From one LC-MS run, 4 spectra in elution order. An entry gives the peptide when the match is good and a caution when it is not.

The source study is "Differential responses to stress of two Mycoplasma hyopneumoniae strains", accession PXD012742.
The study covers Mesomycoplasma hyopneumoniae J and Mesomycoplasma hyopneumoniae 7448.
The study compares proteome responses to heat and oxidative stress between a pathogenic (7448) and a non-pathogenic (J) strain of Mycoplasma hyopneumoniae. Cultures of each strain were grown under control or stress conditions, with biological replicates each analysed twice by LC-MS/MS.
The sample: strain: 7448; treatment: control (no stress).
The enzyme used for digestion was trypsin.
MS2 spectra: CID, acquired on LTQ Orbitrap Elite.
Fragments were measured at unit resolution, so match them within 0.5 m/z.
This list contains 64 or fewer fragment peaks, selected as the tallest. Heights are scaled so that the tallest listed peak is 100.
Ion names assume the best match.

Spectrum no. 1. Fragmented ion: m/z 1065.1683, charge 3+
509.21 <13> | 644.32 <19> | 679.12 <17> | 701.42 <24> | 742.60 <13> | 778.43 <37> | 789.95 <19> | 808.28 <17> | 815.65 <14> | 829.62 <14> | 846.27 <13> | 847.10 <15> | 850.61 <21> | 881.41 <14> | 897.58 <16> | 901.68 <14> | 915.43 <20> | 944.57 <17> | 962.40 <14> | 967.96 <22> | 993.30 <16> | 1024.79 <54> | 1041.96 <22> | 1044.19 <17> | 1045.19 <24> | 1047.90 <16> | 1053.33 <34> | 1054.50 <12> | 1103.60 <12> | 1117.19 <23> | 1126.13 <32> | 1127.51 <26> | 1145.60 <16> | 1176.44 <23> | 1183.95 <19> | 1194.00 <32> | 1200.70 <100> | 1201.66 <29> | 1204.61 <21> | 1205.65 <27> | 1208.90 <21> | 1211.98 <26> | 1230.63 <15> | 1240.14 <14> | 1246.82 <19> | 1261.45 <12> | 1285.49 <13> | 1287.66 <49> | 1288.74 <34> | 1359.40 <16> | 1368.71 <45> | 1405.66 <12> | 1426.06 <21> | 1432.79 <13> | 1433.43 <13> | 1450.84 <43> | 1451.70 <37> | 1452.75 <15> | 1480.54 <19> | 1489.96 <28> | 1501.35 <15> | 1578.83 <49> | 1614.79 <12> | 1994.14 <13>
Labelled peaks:
y7	778.43
y8 +H	915.43
y10 +ST	1103.60
y11 +P	1200.70
y12 +S	1287.66
y12++	644.32
y13 +Y	1450.84
y14 +Q	1578.83
y14++	789.95
y17++ +N(+0.98)QI	967.96
y18++ +N	1024.79
y20++ +SD	1126.13
y24++	1368.71
y25++ +E	1433.43
y26++ +L	1489.96
b6	701.42
b10	1145.60
b14++	808.28
b21++	1208.90
b24++ +SLT	1359.40
y8-H2O	897.58
y13-H2O	1432.79
y16-H2O++	901.68
y20-H2O++	1117.19
b10-H2O	1127.51
b27-H2O++	1501.35
y11 M+1	1201.66
y12 M+1	1288.74
y13 M+1	1451.70
Hits: {"SKLENENQSDNN(+0.98)QIQYSPSTHSLTTNSR": "about even", "SKLENENQSDNNQ(+0.98)IQYSPSTHSLTTNSR": "less likely", "SKLENENQSDN(+0.98)NQIQYSPSTHSLTTNSR": "less likely", "SKLENENQSDNNQIQ(+0.98)YSPSTHSLTTNSR": "less likely"}
The peaks do not settle the modification site.

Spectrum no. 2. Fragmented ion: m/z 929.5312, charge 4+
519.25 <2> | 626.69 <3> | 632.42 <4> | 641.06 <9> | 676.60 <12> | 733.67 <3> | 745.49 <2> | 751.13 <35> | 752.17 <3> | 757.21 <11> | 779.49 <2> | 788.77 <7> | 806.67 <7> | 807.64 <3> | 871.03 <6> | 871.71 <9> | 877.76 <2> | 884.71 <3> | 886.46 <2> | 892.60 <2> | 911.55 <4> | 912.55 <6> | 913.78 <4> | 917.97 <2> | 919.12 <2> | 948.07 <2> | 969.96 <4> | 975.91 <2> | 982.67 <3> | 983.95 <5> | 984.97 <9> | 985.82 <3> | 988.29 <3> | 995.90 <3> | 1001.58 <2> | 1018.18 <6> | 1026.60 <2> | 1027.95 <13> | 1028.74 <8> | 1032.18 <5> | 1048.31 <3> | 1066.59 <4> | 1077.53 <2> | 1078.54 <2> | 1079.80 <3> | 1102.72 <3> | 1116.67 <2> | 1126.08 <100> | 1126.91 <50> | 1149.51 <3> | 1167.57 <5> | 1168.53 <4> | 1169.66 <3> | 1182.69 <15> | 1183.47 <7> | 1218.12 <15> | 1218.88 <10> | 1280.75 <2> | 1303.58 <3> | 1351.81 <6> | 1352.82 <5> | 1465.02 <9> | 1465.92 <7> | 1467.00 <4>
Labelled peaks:
y15++	871.71
y17++ +II	984.97
y18++ +S	1027.95
y20++ +PV	1126.08
y20+++	751.13
y21++ +I	1182.69
y22++ +A	1218.12
y24++ +GI	1303.58
b5	519.25
b6 +L	632.42
b7 +F	779.49
b11	1167.57
b12 +I	1280.75
b12++	641.06
b13 +A	1351.81
b13++	676.60
b14 +I	1465.02
b11 M+1	1168.53
b13 M+1	1352.82
b14 M+1	1465.92
Hits: {"VGM(+15.99)SQLFTTEGIAIPVSIIEVPEN(+0.98)IVTKIITKEK": "less likely", "VGM(+15.99)SQLFTTEGIAIPVSIIEVPENIVTKIITKEK as its M+1 isotope": "less likely"}

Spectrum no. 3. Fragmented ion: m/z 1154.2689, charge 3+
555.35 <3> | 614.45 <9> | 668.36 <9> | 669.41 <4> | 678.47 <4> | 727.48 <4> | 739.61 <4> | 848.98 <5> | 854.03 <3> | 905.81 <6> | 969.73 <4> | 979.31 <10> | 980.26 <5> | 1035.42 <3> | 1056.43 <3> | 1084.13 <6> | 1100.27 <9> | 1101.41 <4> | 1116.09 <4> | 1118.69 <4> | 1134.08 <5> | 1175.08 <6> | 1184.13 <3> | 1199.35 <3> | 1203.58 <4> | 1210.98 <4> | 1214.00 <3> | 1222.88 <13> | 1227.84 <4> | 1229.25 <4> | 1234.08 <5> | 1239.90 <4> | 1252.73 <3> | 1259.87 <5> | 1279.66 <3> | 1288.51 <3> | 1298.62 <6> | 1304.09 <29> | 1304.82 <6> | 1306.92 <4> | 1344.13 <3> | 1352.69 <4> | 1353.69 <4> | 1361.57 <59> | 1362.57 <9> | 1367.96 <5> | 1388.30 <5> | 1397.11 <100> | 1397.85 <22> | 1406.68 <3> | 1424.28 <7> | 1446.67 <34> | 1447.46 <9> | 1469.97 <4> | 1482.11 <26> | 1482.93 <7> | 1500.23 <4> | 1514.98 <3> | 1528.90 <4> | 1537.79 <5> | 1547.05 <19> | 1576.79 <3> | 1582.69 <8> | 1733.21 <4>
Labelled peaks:
y5	614.45
y6 +L	727.48
y8 +EI	969.73
y11++ +EEK	678.47
y14++ +N(+0.98)LL	848.98
y16++ +FN	979.31
y20++	1222.88
y21++ +Y	1304.09
y22++ +D	1361.57
y23++ +A	1397.11
y24++ +V	1446.67
y25++ +A	1482.11
y26++ +E	1547.05
y27++ +A	1582.69
b7	668.36
b8 +A	739.61
b24++	1367.96
b25++ +L	1424.28
b7 M+1	669.41
Hits: {"LALAEAVADYDEEIFNN(+0.98)LLEEKEILPEQLK": "about even", "LALAEAVADYDEEIFN(+0.98)NLLEEKEILPEQLK": "less likely"}
The peaks do not settle the modification site.

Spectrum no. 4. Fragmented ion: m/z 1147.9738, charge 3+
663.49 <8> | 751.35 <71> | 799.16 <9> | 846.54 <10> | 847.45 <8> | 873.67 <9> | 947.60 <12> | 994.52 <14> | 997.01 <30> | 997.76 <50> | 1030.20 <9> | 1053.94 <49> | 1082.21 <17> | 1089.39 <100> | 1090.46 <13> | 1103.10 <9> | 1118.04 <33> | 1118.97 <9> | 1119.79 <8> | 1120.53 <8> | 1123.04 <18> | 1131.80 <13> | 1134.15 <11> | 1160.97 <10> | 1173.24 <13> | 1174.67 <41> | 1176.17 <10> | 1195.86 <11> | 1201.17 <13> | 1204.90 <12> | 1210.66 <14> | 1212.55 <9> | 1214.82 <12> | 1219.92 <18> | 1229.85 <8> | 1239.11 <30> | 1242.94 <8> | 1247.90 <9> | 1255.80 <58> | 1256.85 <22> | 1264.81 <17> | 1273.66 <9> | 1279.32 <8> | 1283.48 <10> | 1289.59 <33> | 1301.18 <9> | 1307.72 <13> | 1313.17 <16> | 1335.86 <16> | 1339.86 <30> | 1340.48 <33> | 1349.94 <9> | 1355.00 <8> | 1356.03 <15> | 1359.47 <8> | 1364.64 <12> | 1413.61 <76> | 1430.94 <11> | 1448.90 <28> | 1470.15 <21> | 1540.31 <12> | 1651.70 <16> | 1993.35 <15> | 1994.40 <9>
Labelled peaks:
y12	1356.03
y18++	997.76
y22++	1174.67
y23++ +E	1239.11
y24++ +T	1289.59
y25++ +T	1340.48
b12	1264.81
b13 +A	1335.86
b14 +I	1448.90
b8-H2O	846.54
b9-H2O	947.60
b14-H2O	1430.94
Hits: {"VGMSQLFTTEGIAIPVSIIEVPEN(+0.98)IVTKIITK": "about even", "VGMSQLFTTEGIAIPVSIIEVPENIVTKIITK as its M+1 isotope": "less likely"}
Deamidation and a 13C precursor both add about 1 Da.